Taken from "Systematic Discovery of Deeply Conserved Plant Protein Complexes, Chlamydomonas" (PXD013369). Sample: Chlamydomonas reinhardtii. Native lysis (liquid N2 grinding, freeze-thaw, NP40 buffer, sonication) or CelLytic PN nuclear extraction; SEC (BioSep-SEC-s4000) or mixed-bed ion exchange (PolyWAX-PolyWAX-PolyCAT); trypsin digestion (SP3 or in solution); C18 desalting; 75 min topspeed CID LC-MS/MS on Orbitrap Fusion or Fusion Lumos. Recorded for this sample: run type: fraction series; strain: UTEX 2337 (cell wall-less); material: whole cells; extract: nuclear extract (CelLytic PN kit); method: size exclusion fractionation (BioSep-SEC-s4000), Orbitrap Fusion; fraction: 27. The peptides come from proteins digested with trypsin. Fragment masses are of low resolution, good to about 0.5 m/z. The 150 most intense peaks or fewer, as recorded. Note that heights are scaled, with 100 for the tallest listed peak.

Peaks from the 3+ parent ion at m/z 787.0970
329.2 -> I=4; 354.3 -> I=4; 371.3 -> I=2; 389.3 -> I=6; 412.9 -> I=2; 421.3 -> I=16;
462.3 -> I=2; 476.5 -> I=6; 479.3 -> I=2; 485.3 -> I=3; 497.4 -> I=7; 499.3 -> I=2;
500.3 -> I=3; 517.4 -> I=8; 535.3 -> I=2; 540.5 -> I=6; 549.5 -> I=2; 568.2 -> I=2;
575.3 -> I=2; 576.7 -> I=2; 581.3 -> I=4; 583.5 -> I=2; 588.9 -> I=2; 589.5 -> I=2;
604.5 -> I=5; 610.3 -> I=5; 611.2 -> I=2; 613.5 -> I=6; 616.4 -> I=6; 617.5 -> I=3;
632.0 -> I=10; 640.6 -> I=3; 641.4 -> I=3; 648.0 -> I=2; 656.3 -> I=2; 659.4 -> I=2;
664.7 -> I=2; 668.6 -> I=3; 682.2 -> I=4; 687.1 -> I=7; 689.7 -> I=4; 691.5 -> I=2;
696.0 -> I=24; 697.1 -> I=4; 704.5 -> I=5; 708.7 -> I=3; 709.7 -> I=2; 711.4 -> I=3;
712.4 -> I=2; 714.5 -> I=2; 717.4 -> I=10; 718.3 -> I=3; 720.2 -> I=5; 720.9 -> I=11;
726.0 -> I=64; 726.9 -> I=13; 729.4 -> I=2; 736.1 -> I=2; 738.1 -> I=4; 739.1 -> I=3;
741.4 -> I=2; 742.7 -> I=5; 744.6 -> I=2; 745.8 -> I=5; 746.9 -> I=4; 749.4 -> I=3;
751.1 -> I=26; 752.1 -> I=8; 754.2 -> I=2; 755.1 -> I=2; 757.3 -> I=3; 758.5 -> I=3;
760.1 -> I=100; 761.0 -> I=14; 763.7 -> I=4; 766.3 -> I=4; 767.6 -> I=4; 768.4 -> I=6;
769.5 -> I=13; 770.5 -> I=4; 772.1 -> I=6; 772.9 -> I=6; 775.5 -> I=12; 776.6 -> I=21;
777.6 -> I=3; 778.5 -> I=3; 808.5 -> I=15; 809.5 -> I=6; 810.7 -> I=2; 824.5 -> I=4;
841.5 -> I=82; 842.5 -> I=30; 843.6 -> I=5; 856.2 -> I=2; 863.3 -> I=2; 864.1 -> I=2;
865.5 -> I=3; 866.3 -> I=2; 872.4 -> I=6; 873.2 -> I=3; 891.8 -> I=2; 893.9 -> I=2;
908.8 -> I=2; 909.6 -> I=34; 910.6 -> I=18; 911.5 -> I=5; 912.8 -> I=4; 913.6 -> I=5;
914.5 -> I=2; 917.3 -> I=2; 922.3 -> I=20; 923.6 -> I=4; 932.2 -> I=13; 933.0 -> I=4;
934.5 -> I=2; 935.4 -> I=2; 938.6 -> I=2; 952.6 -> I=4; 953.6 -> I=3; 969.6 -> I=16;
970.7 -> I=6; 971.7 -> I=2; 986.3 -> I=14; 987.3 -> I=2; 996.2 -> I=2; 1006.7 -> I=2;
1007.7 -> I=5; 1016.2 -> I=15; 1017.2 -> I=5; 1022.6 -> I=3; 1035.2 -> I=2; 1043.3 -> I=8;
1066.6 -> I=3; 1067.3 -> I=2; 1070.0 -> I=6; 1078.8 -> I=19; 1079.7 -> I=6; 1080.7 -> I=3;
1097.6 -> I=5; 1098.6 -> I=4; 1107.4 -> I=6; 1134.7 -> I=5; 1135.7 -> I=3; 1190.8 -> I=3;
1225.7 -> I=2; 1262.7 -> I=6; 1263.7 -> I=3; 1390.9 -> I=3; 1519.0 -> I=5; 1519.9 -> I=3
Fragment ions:
389.3	y4+
517.4	y5+ +Q
616.4	y6+ +V
841.5	y8+ +PQ
421.3	y8++
969.6	y9+ +Q
1097.6	y10+ +Q
1225.7	y11+ +Q
726.0	y13++ +PQ
776.6	y14++ +T
932.2	y17++ +PTL
1016.2	y19++ +PA
329.2	b3+ +KVT
497.4	b5+ +PA
909.6	b9+
1134.7	b11+ +PQ
1262.7	b12+ +Q
632.0	b12++
1390.9	b13+ +Q
696.0	b13++
1519.0	b14+ +Q
760.1	b14++
922.3	b17++ +PQV
986.3	b18++ +Q
1043.3	b19++ +N
1078.8	b20++ +A
751.1	b14-H2O++
808.5	b8+ or b15++
617.5	y6+ iso1
842.5	y8+ iso1
910.6	b9+ iso1
970.7	y9+ iso1
1098.6	y10+ iso1
1135.7	b11+ iso1
1263.7	b12+ iso1
1519.9	b14+ iso1
Top candidate: KVTPAPTLTPQQQQPQVQNAGK
Conf.: near certain
Lower-ranked matches: none
Calculated mass: 2358.2656 Da; Precursor mass error: +1.5 ppm; Explained intensity: 59%; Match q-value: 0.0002; From protein: Uncharacterized protein (CHLRE_07g323450v5, A0A2K3DJ67); Location: 321-342; Protein's organism: Chlamydomonas reinhardtii; Precursor neutral mass: 2358.269 Da